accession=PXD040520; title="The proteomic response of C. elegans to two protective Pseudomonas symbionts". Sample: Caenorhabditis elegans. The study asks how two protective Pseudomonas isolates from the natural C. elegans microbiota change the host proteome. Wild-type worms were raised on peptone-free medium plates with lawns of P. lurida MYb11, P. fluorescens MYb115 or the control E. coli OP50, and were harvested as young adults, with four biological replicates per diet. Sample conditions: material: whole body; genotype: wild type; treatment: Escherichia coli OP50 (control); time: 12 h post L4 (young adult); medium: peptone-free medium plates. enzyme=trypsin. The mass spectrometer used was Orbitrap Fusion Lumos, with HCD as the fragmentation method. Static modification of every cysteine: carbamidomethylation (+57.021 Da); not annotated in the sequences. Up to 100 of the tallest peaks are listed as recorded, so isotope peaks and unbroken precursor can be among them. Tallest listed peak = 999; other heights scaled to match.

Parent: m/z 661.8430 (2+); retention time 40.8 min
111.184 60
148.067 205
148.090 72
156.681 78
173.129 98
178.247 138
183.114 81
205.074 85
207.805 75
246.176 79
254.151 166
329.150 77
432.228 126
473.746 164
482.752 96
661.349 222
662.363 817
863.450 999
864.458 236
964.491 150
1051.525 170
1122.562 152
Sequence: LSASTPSASSTSVK (0.90)
Modified residues: none | Source protein: Uncharacterized protein (CELE_T09B4.5, O02155) | Position in protein: 103-116 | Species: Caenorhabditis elegans | Precursor neutral mass: 1321.671 Da
Peak identities:
  173.129 a2
  183.114 b2-H2O
  246.176 y2
  254.151 b3-H2O
  432.228 y9^2+
  473.746 y10-H2O^2+
  482.752 y10^2+
  863.450 y9
  864.458 y9 13C
  964.491 y10
  1051.525 y11
  1122.562 y12